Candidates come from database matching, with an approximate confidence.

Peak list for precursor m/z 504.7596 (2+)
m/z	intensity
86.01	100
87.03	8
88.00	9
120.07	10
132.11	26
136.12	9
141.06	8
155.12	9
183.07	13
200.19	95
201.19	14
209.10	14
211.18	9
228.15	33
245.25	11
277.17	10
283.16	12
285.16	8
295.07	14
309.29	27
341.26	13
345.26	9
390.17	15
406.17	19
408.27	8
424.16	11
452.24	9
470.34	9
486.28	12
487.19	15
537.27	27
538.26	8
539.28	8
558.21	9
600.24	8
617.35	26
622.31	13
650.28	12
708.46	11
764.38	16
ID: NIIEM[Oxidation]M[Oxidation]LI
Estimated confidence: almost certain, 99%
Elemental formula: C43H77N9O14S2
Matched intensity: 54%
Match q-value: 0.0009
Protein: H/ACA ribonucleoprotein complex subunit 2 (TGME49_236580, A0A125YFG8)
Residues: 175-182
Residues the ladder does not order: N1-I2
Annotated peaks: [(132.11, "y1"), (245.25, "y2"), (539.28, "y4"), (228.15, "b2"), (341.26, "b3"), (470.34, "b4"), (617.35, "b5"), (764.38, "b6"), (650.28, "y5-H2O"), (211.18, "b2-NH3"), (452.24, "b4-H2O"), (600.24, "b5-NH3"), (200.19, "a2"), (86.01, "imm. L/I")]

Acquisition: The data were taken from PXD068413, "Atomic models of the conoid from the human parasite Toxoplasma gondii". Sample species: Toxoplasma gondii. Peptides were produced with trypsin as the protease. The mass spectrometer was Orbitrap Eclipse. Fragment m/z values are accurate only to about 0.5.